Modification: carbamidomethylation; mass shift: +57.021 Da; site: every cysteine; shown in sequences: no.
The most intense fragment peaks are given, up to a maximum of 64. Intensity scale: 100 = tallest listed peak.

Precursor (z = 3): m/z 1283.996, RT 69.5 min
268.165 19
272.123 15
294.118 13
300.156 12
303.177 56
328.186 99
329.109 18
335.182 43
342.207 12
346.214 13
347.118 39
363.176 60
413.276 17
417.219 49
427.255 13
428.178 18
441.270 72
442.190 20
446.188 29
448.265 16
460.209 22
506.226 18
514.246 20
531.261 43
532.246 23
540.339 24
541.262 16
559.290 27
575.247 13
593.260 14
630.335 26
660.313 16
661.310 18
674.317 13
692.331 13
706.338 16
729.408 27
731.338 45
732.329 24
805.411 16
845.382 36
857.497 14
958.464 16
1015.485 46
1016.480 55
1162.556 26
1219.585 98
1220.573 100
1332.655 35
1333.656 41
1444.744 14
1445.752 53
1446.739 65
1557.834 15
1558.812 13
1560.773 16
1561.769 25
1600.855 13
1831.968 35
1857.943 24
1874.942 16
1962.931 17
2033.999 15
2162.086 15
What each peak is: none made
Ranking: none found
Measured neutral mass: 3848.966 Da

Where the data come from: The proteins were cleaved with trypsin. MS/MS fragmentation: HCD.